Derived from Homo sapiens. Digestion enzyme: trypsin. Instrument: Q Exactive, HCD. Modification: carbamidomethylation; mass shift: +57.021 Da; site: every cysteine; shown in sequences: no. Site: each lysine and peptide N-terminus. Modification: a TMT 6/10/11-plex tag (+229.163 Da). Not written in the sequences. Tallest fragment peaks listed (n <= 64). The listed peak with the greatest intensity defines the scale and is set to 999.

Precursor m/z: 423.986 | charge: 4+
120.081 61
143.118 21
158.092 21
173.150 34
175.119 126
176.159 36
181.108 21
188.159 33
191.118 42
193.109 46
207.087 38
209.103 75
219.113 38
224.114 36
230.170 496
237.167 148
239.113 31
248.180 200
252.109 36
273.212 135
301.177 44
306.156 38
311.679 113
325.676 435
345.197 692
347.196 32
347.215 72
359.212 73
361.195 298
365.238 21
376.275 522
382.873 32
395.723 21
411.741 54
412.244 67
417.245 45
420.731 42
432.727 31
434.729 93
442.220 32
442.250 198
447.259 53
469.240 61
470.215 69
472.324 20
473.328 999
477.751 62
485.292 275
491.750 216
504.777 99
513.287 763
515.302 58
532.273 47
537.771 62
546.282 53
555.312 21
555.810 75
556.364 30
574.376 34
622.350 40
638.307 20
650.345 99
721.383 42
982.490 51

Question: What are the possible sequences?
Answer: DPAHAFNHTPK
Chance of being right: 99%

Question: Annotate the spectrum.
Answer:
  120.081 imm. F
  181.108 internal-AH-CO
  191.118 internal-AF-CO
  209.103 internal-AH
  219.113 internal-AF
  224.114 internal-NH-CO
  230.170 cleaved tag
  237.167 y2++
  239.113 internal-HT
  252.109 internal-NH
  306.156 internal-PAH
  325.676 b4++
  345.197 b1+
  347.215 y4-H2O++
  361.195 b5++
  376.275 y1+
  434.729 b6++
  442.250 b2+
  470.215 internal-HAFN
  473.328 y2+
  485.292 a3+
  491.750 b7++
  513.287 b3+
  556.364 y3-H2O+
  574.376 y3+
  622.350 a4+
  638.307 internal-PAHAFN
  650.345 b4+
  721.383 b5+
  982.490 b7+

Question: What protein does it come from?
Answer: Sickle tail protein homolog (KIAA1217, Q5T5P2), residues 265 to 275.